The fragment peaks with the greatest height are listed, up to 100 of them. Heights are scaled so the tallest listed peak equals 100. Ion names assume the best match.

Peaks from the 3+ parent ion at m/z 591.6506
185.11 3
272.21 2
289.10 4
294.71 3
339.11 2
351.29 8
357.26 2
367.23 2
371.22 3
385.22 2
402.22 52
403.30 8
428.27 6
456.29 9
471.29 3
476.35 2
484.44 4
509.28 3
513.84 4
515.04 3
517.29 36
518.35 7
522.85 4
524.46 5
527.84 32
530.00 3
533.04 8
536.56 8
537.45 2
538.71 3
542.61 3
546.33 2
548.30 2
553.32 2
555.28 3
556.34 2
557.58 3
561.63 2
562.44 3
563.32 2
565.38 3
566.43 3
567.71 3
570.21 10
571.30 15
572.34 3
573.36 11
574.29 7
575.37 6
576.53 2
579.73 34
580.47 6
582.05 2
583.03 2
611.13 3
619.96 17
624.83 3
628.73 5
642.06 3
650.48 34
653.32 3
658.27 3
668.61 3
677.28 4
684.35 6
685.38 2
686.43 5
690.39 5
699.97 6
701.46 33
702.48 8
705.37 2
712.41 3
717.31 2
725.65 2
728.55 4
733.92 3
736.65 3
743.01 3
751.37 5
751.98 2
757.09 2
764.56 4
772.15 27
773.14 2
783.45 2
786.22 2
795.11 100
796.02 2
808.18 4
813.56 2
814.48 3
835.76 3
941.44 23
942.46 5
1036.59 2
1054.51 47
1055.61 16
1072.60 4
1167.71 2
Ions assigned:
y2 289.10
y3 402.22
y3 iso1 403.30
b5-H2O 456.29
y4 517.29
y4 iso1 518.35
y9++ 536.56
y5-H2O 570.21
b6-H2O or y5-NH3 571.30
b12-H2O++ 619.96
y11++ 650.48
y12++ 699.97
y6 701.46
y13++ 728.55
y14++ 772.15
y7 814.48
b9-H2O 941.44
b9-H2O iso1 942.46
b10 1072.60
Candidate: ETSGVDLKELIADLNR (prob. 99%)
Elemental formula: C75H129N21O28; Calculated mass: 1771.9316 Da; Precursor error: -0.9 ppm; Measured neutral mass: 1771.930 Da

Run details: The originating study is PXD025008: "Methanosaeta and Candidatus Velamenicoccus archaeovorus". Recorded for this sample: run type: fraction series; organism: Methanosaeta and Candidatus Velamenicoccus archaeovorus (enrichment culture); material: cells; medium: methanogenic medium with limonene as carbon source; extract: 10 000 S pellet (10kS cells); fraction: gel slice 10. Digestion was done with trypsin. Setup: LTQ Orbitrap Velos, CID. Fragments were measured at unit resolution, so match them within 0.5 m/z.